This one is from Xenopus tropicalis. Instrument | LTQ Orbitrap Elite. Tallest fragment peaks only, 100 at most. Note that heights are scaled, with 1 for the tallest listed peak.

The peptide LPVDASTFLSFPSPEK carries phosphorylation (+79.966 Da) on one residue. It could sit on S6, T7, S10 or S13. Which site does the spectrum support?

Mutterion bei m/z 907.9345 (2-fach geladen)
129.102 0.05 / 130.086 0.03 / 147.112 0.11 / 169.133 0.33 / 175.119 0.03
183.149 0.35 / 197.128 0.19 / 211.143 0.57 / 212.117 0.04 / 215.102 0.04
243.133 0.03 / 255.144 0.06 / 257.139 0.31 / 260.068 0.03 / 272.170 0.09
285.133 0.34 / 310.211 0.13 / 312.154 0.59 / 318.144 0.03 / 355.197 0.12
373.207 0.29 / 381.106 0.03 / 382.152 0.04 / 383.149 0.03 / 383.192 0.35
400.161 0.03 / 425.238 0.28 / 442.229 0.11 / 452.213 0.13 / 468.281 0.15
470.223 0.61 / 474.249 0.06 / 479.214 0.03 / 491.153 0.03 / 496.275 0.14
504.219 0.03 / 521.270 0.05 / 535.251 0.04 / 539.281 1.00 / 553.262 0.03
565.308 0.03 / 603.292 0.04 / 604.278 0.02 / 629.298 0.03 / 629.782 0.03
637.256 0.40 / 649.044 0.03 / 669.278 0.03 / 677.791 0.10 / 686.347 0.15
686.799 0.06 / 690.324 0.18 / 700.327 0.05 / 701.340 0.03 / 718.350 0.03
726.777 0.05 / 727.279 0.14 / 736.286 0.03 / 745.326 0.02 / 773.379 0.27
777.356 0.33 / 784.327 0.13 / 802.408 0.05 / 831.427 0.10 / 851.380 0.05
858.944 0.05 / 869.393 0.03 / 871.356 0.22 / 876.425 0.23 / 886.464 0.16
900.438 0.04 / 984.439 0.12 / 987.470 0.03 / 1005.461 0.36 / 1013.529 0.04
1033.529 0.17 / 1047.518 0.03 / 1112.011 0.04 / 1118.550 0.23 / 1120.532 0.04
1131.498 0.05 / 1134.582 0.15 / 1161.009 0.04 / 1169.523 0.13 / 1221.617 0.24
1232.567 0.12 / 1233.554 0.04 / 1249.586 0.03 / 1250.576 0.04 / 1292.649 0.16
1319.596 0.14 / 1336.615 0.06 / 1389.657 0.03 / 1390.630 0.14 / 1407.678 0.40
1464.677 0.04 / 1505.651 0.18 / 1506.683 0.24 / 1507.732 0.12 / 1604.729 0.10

ion(s): y5 at 637.256 and y6 at 784.327 | fits: S13 | does not fit: S10. The ions y5 at 637.256, y6 at 784.327 and y7 at 871.356 fit S13 and not T7. What is seen for y5 at 637.256, y6 at 784.327 and y7 at 871.356 fits S13 and does not fit S6. Result: site S13, LPVDASTFLSFPS[Phospho]PEK.

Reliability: 99%
Marked peaks:
* 147.112 = y1
* 373.207 = y3
* 637.256 = y5
* 784.327 = y6
* 871.356 = y7
* 984.439 = y8
* 1131.498 = y9
* 1232.567 = y10
* 1319.596 = y11
* 1390.630 = y12
* 1505.651 = y13
* 1604.729 = y14
* 851.380 = y15++
* 211.143 = b2
* 310.211 = b3
* 425.238 = b4
* 496.275 = b5
* 831.427 = b8
* 129.102 = y1-H2O
* 130.086 = y1-NH3
* 355.197 = y3-H2O
* 442.229 = y4-H3PO4
* 539.281 = y5-H3PO4
* 686.347 = y6-H3PO4
* 773.379 = y7-H3PO4
* 886.464 = y8-H3PO4
* 1033.529 = y9-H3PO4
* 1134.582 = y10-H3PO4
* 1221.617 = y11-H3PO4
* 1292.649 = y12-H3PO4
* 1407.678 = y13-H3PO4
* 802.408 = y15-H3PO4++
* 1013.529 = b10-H2O
* 183.149 = a2
* 468.281 = a5
* 858.944 = parent-H3PO4++
* 169.133 = internal-PV-CO
* 197.128 = internal-PV
* 215.102 = internal-VD
* 312.154 = internal-PVD
* 383.192 = internal-PVDA
* 470.223 = internal-PVDAS
* 491.153 = internal-PS[Phospho]PE
* 1233.554 = y10 isotope